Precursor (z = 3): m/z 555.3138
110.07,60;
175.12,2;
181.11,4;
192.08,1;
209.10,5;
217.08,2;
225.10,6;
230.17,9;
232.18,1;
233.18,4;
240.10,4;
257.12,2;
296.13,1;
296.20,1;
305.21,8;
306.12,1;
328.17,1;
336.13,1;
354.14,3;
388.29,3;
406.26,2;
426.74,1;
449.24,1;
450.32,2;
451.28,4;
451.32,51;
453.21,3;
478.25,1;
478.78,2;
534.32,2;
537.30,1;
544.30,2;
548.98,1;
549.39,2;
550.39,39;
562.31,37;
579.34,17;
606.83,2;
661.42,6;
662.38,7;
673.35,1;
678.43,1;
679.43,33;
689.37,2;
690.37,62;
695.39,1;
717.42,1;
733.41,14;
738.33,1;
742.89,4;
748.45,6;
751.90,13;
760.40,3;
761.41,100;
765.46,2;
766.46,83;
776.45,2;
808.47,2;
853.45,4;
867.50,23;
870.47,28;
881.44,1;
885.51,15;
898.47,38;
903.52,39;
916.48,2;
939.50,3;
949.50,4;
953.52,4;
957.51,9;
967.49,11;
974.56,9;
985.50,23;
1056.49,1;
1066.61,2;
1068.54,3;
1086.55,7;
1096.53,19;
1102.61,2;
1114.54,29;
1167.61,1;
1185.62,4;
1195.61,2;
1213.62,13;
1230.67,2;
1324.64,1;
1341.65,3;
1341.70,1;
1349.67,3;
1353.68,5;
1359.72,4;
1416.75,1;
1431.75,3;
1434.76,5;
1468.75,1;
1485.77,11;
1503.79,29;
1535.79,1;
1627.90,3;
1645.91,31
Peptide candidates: {"(+304.21)-EQQAHSEVK(+304.21)": 0.99}
Mods: a TMTpro tag on the N-terminus and a TMTpro tag on K9; Elemental formula: C59[13C]14H120N16[15N]4O23; Error: +0.6 ppm; Intensity explained: 77%; Cleavages seen: 8 of 8; Protein: Obscurin (Obscn, A2AAJ9); Taxon: Mus musculus; Measured neutral mass: 1662.920 Da; Residues the ladder does not order: none
Marked peaks:
y1 451.32
y2 550.39
y3 679.43
y4 766.46
y5 903.52
y6 974.56
y7 1102.61
y8 1230.67
b2 562.31
b3 690.37
b4 761.41
b5 898.47
b6 985.50
b7 1114.54
b8 1213.62
y3-H2O 661.42
y4-H2O 748.45
y5-H2O 885.51
y6-H2O^2+ 478.78
y8-H2O^2+ 606.83
b2-H2O 544.30
b3-NH3 673.35
b5-NH3 881.44
b6-H2O 967.49
b7-H2O 1096.53
a1 406.26
a2 534.32
a3 662.38
a4 733.41
a5 870.47
a6 957.51
a7 1086.55
a8 1185.62
internal-AH-CO 181.11
internal-AH 209.10
internal-SE 217.08
internal-HS 225.10
internal-QQ 257.12
internal-AHS 296.13
internal-HSE-H2O 336.13
internal-HSE 354.14
internal-HSEV 453.21
immonium H 110.07
cleaved tag 305.21

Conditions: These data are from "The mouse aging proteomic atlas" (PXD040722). Taxon: Mus musculus. Sample details: strain: C57BL/6J; genotype: wild type; mixed in run: ages 6, 15, 24 and 30 months. Proteins were proteolysed with trypsin. Acquisition instrument: Orbitrap Fusion Lumos.